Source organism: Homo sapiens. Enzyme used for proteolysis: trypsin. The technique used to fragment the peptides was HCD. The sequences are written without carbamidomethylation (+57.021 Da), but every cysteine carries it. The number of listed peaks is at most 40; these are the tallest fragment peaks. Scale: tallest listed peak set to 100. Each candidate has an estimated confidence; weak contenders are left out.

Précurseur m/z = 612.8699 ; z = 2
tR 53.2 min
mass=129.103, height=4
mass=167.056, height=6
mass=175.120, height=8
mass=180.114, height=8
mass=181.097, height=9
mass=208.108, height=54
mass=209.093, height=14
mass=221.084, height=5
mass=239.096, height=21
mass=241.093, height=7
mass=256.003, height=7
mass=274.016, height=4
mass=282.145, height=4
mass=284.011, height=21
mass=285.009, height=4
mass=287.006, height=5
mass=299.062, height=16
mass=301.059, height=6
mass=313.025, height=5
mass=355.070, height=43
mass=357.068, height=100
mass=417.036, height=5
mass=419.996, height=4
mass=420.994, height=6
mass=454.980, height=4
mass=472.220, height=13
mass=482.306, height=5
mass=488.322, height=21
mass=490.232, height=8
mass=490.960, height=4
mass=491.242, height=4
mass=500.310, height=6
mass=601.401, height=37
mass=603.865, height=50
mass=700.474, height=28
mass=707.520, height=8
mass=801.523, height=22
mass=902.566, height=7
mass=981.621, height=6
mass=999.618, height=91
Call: QPPTTVLSLLR 99%
PTMs: none
Chemical formula: C55H97N15O16
Monoisotopic mass: 1223.7238 Da
Mass error: +1.2 ppm
Explained intensity: 50%
From protein: Methyl-CpG-binding domain protein 5 (MBD5, Q9P267)
Location: 661-671
Residues whose order the peaks leave open: Q1-P2, S8-L10
Fragment ions: y9 at 999.62 | b2-18 at 208.11 | prec-18(2+) at 603.87 | y5 at 601.40 | y6 at 700.47 | y7 at 801.52 | y4 at 488.32 | b2-17 at 209.09 | y1 at 175.12 | y8 at 902.57 | y9(2+) at 500.31 | y9-18 at 981.62